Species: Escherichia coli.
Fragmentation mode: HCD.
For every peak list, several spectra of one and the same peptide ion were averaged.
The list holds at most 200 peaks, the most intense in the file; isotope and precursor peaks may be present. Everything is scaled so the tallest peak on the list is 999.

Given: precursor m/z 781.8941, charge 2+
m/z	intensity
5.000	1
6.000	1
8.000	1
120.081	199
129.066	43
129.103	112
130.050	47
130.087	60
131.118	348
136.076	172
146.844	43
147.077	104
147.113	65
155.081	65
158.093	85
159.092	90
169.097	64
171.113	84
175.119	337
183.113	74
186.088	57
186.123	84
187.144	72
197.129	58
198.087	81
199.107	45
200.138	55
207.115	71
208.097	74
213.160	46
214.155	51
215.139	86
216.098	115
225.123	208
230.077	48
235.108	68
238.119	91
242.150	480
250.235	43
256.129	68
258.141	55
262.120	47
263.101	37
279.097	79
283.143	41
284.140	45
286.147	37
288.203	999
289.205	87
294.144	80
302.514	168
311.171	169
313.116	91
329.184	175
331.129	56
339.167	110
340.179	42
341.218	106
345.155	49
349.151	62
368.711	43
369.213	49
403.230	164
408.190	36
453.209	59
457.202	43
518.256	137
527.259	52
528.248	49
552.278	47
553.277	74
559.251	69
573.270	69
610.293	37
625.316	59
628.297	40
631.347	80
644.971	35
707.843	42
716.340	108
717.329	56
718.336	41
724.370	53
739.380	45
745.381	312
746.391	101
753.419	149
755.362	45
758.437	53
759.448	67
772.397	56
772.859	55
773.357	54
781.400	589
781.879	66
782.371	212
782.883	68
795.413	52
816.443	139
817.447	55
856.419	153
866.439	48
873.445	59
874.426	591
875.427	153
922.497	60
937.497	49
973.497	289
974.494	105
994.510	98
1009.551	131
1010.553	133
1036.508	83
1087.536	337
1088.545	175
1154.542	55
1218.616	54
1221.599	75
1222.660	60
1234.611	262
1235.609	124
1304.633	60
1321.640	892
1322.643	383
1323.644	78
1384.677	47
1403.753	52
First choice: IQSFNVENIDDLR
P(correct): 99%
Runners-up: n/a
Mods: none
Chemical formula: C67H107N19O24
Bonds covered: 11 of 12
Residues whose order the peaks leave open: I1-Q2
Annotated peaks:
120.081: immonium F
158.093: y1-NH3
175.119: y1
198.087: QS-H2O internal
207.115: SF-CO internal
214.155: a2
216.098: QS internal
225.123: b2-NH3
235.108: SF internal
242.150: b2
262.120: FN internal
288.203: y2
289.205: y2 isotope
311.171: b3-H2O
329.184: b3
349.151: SFN internal
403.230: y3
457.202: NVEN internal
518.256: y4
573.270: b5-NH3
631.347: y5
716.340: y12-H2O++
745.381: y6
746.391: y6 isotope
856.419: y7-H2O
874.426: y7
875.427: y7 isotope
973.497: y8
974.494: y8 isotope
1087.536: y9
1088.545: y9 isotope
1234.611: y10
1235.609: y10 isotope
1321.640: y11
1322.643: y11 isotope
1323.644: y11 2nd isotope